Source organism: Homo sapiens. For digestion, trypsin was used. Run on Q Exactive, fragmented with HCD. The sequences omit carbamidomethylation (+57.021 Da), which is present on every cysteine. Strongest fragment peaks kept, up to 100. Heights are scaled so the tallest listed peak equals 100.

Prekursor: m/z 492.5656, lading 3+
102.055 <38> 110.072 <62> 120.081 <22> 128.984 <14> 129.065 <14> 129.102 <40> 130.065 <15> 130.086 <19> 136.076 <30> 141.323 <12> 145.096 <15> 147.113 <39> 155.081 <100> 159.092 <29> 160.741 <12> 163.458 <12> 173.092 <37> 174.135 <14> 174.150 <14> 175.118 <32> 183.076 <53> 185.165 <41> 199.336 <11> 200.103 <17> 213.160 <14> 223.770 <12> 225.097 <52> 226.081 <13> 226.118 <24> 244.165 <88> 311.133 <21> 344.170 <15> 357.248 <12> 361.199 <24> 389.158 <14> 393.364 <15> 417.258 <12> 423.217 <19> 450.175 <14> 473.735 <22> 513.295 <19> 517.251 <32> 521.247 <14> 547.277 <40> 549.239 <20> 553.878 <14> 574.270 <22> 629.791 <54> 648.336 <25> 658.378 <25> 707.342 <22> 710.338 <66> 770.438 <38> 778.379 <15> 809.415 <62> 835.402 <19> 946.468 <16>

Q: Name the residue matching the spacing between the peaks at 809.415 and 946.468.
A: Observed difference: 137.053. Matching residue: histidine (H). Residue mass: 137.059.

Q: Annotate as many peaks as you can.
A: 175.12 [y1], 361.20 [y2], 547.28 [y3], 710.34 [y4], 809.42 [y5], 946.47 [y6], 473.74 [y6^2+], 517.25 [y7^2+], 574.27 [y8^2+], 344.17 [y2-NH3], 629.79 [y9-NH3^2+], 183.08 [b2-H2O], 311.13 [b3-H2O], 549.24 [b9-H2O^2+], 102.06 [a1], 173.09 [a2], 200.10 [int(AQ)], 225.10 [int(SH)], 110.07 [H immonium], 136.08 [Y immonium], 159.09 [W immonium]

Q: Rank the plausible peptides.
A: EAQNSHVYWWR
Match confidence: 0.99

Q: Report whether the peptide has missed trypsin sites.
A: Missed sites: 0.